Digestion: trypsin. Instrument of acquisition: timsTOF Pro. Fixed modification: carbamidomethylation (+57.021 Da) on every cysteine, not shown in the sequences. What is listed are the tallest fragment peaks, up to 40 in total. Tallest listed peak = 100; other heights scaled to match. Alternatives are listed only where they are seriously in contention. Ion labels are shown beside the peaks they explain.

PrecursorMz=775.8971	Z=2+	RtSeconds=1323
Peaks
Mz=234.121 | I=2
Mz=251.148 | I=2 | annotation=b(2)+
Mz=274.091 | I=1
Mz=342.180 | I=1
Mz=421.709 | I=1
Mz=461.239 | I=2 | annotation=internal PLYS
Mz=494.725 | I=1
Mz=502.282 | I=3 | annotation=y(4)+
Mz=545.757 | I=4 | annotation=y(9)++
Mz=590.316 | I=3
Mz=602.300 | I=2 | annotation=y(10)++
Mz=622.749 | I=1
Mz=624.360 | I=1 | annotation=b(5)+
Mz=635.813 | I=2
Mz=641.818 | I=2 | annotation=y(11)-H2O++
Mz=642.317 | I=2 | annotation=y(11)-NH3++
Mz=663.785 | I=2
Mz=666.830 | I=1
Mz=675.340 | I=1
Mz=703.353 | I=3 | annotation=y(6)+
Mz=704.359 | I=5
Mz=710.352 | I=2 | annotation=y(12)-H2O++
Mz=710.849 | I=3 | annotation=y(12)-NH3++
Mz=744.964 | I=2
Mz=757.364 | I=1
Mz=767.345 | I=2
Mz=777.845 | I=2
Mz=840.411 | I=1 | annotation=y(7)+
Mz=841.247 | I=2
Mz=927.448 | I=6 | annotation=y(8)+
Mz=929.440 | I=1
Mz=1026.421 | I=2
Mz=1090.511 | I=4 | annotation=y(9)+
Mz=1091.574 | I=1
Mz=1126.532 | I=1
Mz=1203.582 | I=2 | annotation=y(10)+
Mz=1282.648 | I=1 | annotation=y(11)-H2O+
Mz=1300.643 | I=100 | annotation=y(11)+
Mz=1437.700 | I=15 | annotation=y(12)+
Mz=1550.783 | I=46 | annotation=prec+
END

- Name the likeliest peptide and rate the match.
  IHPLYSHNSPMVR (very strong, 99%)

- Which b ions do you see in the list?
  b2 and b5.